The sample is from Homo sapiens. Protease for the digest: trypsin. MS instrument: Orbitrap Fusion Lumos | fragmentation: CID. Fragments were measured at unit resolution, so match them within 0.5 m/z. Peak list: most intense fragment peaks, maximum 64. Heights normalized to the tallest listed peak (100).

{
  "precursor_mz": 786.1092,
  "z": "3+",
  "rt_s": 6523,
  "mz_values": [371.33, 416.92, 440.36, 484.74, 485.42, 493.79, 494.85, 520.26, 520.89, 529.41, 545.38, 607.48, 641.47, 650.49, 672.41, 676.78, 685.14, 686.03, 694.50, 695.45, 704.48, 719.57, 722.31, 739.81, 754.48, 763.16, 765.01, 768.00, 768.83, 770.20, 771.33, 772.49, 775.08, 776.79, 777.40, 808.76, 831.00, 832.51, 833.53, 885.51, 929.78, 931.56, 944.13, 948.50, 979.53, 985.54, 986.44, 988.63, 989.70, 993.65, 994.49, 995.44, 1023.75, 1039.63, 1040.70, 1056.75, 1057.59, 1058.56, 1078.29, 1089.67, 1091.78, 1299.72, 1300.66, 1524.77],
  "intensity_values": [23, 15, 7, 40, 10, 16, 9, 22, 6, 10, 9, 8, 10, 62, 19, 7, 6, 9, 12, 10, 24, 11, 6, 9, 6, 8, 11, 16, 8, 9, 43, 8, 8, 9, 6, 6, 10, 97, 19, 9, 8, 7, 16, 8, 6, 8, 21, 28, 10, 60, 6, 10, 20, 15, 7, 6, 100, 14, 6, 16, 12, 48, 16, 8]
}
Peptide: (tmt)-AEELVNTAPLTGVPQHVPVR, probability 0.99
Modified residues: a TMT 6/10/11-plex tag on the N-terminus | Species: Homo sapiens
Explained peaks: 371.33 (y_3) | 607.48 (y_5) | 832.51 (y_7) | 416.92 (y_7 2+) | 931.56 (y_8) | 988.63 (y_9) | 1089.67 (y_10) | 545.38 (y_10 2+) | 1299.72 (y_12) | 650.49 (y_12 2+) | 686.03 (y_13 2+) | 672.41 (b_4) | 771.33 (b_5) | 885.51 (b_6) | 986.44 (b_7) | 493.79 (b_7 2+) | 1057.59 (b_8) | 685.14 (b_11 2+) | 1524.77 (b_13) | 763.16 (b_13 2+) | 944.13 (b_16 2+) | 993.65 (b_17 2+) | 1091.78 (b_19 2+) | 641.47 (y_12-H2O 2+) | 1039.63 (b_8-H2O) | 704.48 (b_12-H2O 2+) | 529.41 (y_15 3+ or b_8 2+) | 772.49 (b_5 isotope) | 833.53 (y_7 isotope) | 989.70 (y_9 isotope) | 1040.70 (b_8-H2O isotope) | 1058.56 (b_8 isotope) | 1300.66 (y_12 isotope)